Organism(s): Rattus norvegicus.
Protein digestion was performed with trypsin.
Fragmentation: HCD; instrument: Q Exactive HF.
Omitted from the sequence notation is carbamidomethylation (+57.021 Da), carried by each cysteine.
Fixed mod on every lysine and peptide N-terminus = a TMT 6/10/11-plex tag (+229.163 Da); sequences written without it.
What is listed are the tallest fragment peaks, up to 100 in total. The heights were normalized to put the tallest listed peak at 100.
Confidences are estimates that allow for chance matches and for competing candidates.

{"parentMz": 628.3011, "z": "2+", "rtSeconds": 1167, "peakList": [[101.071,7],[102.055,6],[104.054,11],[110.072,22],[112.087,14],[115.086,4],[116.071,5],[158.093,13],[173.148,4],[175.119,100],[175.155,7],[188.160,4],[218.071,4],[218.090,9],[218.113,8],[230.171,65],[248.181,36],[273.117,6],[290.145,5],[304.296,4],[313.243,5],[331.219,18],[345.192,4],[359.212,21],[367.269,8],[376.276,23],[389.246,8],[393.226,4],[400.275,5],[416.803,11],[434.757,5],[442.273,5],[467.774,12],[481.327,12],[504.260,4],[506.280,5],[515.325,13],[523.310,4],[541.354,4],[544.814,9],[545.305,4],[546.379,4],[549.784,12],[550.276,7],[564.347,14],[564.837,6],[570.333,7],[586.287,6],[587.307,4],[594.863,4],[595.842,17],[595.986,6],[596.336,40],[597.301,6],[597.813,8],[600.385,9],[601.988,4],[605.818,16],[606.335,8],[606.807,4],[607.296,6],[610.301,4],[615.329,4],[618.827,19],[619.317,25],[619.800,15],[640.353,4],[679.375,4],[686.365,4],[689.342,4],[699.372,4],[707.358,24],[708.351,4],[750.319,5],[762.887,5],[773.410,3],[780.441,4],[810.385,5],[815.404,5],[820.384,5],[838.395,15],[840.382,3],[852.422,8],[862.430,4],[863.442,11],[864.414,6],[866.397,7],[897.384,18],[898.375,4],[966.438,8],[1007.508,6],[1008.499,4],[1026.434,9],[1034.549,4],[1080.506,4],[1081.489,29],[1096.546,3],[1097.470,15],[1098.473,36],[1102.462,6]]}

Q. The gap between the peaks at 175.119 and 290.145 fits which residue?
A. They sit 115.026 apart, and that matches aspartate (D) (residue mass 115.027).

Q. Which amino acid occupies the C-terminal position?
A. That is arginine (R).

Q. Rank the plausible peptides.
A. EFNSMQDR, probability 0.99

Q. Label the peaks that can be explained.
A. 175.119 = y1, 290.145 = y2, 750.319 = y6, 897.384 = y7, 359.212 = b1, 506.280 = b2, 707.358 = b4, 838.395 = b5, 1081.489 = b7, 158.093 = y1-NH3, 273.117 = y2-NH3, 689.342 = b4-H2O, 820.384 = b5-H2O, 331.219 = a1, 101.071 = imm. Q, 102.055 = imm. E, 104.054 = imm. M, 112.087 = imm. R-NH3, 230.171 = cleaved tag